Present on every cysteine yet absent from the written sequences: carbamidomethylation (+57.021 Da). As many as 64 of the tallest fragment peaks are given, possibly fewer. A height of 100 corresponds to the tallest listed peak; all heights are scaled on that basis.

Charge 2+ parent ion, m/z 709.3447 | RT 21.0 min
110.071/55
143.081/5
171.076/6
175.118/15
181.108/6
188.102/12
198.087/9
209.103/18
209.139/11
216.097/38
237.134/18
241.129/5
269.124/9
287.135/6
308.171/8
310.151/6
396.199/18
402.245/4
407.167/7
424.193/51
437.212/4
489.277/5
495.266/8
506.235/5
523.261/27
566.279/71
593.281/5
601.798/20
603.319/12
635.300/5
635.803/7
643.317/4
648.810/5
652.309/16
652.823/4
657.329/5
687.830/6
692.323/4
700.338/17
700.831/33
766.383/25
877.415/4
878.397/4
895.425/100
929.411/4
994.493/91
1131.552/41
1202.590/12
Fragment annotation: 175.12 (y1 +R), 402.25 (y3 +NI), 489.28 (y4 +S), 603.32 (y5 +N), 766.38 (y6 +Y), 895.43 (y7 +E), 994.49 (y8 +V), 1131.55 (y9 +H), 566.28 (y9++), 1202.59 (y10 +A), 601.80 (y10++), 216.10 (b2 +NT), 287.14 (b3 +A), 424.19 (b4 +H), 523.26 (b5 +V), 652.31 (b6 +E), 929.41 (b8 +YN), 877.42 (y7-H2O), 878.40 (y7-NH3), 593.28 (y10-NH3++), 643.32 (y11-H2O++), 198.09 (b2-H2O), 269.12 (b3-H2O), 407.17 (b4-NH3), 506.24 (b5-NH3), 188.10 (a2), 396.20 (a4), 495.27 (a5), 700.34 (precursor-H2O++), 700.83 (precursor-NH3++), 181.11 (internal AH-CO), 209.10 (internal AH), 209.14 (internal HV-CO), 237.13 (internal HV), 308.17 (internal AHV), 310.15 (internal TAH), 437.21 (internal AHVE), 110.07 (immonium H)
Sequence: NTAHVEYNSNIR (0.99)
Matched intensity: 94%; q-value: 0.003; Observed mass: 1416.675 Da; Peptide ends: one end was not made by the enzyme

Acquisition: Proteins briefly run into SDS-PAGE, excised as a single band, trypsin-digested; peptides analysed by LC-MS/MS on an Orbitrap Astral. The proteins were cleaved with trypsin. Instrument of acquisition: Orbitrap Astral.